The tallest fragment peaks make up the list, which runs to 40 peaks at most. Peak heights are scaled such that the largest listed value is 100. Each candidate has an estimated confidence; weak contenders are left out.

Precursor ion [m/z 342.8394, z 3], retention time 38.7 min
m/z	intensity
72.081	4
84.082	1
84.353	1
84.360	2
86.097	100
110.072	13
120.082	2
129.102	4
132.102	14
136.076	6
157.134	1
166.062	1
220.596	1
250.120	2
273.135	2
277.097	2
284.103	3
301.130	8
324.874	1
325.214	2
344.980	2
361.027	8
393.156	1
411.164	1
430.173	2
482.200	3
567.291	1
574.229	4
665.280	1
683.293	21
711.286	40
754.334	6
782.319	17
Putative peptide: YHESGHAII - 0.99
Mass error: +3.2 ppm
Explained intensity: 82%
Backbone bonds with an ion: 6 of 8
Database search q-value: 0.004
Protein match: ATP-dependent zinc metalloprotease YME1L1 (YME1L1, Q96TA2)
Location: 598-606
Order not fixed by the main ion series: Y1-H2, S4-G5
Fragment matches:
72.081	4	?
84.082	1	?
84.353	1	?
84.360	2	?
86.097	100	immonium L/I
110.072	13	immonium H
120.082	2	?
129.102	4	?
132.102	14	y1
136.076	6	immonium Y
157.134	1	?
166.062	1	?
220.596	1	?
250.120	2	?
273.135	2	a2
277.097	2	?
284.103	3	?
301.130	8	b2
324.874	1	?
325.214	2	?
344.980	2	?
361.027	8	?
393.156	1	?
411.164	1	int(HESG)
430.173	2	b3
482.200	3	?
567.291	1	?
574.229	4	b5
665.280	1	?
683.293	21	a6
711.286	40	b6
754.334	6	?
782.319	17	b7

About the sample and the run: Taxonomy: Homo sapiens. Sample conditions: extract: MHC class I immunoprecipitated peptides. The peptides went into the measurement without being digested by a protease. Instrument | orbitrap.